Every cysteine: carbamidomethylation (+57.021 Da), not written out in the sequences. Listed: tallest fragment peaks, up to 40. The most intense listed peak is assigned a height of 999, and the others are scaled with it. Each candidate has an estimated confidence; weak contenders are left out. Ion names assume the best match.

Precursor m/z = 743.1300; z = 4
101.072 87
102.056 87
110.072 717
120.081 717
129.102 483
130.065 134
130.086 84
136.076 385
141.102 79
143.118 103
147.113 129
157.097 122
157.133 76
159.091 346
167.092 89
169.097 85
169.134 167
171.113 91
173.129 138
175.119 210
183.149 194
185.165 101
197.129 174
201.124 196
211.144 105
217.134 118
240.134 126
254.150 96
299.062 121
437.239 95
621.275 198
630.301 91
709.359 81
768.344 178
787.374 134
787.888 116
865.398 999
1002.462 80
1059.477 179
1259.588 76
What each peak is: imm(E) 102.06 | imm(H) 110.07 | imm(F) 120.08 | a2 129.10 | internal GL-CO 143.12 | b2 157.10 | imm(W) 159.09 | internal GL 171.11 | internal SL-CO 173.13 | y1 175.12 | internal LP-CO 183.15 | internal SL 201.12 | internal LP 211.14 | internal PPLE 437.24 | y6 621.28 | y12++ 630.30 | y7 768.34 | y16++ 787.37 | y8 865.40 | y9 1002.46 | y10 1059.48 | y12 1259.59
First choice: VGLPPLEKFNNWGGSLSLGHPFGATGCR selected as M+1, probability 0.90
Mods: only the fixed ones | Formula: C134H202N38O37S | Source protein: Trifunctional enzyme subunit beta, mitochondrial (HADHB, P55084) | Residues: 409-436 | Protein's organism: Homo sapiens | Precursor neutral mass: 2968.491 Da (M+1 peak) | Residues whose order the peaks leave open: V1-G2, L3-W12, G13-L16, S17-L18, G23-C27

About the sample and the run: Sample from Homo sapiens. Conditions of this sample: strain: HUVEC (primary human umbilical vein endothelial cells); material: endothelial cells; treatment: interleukin 1-beta; extract: cytoplasmic fraction; method: Q Exactive, data-dependent acquisition, label-free. The proteins had been digested by trypsin. Precursor fragmentation: HCD.